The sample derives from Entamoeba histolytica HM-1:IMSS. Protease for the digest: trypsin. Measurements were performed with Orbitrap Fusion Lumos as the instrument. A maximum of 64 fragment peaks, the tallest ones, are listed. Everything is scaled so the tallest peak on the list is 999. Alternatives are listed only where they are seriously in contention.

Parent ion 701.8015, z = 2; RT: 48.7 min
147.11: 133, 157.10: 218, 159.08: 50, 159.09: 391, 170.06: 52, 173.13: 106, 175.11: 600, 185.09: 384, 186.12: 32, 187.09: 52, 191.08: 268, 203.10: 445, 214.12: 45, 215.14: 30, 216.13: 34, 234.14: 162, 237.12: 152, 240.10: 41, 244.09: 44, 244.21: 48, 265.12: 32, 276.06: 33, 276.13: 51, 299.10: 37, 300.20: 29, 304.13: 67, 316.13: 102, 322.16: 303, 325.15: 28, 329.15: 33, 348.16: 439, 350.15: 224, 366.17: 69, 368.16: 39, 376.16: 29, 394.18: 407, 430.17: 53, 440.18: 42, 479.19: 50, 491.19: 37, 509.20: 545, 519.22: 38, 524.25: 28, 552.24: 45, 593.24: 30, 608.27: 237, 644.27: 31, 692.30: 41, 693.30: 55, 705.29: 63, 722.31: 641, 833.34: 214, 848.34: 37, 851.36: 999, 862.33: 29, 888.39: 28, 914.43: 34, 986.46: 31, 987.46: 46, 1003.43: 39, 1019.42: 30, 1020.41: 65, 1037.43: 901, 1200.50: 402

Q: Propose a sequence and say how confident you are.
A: TTYWENVDC(+57.02)SK (prob. 99%)

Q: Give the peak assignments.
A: y7 = 851.36, y8 = 1037.43, y6 = 722.31, a2 = 175.11, y4 = 509.20, b2 = 203.10, b3-18 = 348.16, y3 = 394.18, y9 = 1200.50, immonium W = 159.09, b2-18 = 185.09, internal YW-28 = 322.16, y5 = 608.27, internal YW = 350.15, y7-18 = 833.34, y2 = 234.14, internal TY-28 = 237.12, y1 = 147.11, internal WE = 316.13, b3 = 366.17, y8-17 = 1020.41, y6-17 = 705.29, internal WEN = 430.17, internal YWE = 479.19, b4 = 552.24, internal NV = 214.12, internal EN = 244.09, y8^2 = 519.22, y4-18 = 491.19, y2-18 = 216.13, internal NVD = 329.15, internal DC(+57.02) = 276.06, internal NV-28 = 186.12, internal TY = 265.12, y8-18 = 1019.42, internal YWEN = 593.24, y3-18 = 376.16, a4 = 524.25

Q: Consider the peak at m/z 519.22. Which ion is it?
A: m/z: 519.22 | Ion: y8^2 | Description: the last 8 residues (WENVDCSK), charge 2+

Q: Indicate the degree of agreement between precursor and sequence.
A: The m/z should be 701.8008 in theory, so the error is +1.0 ppm.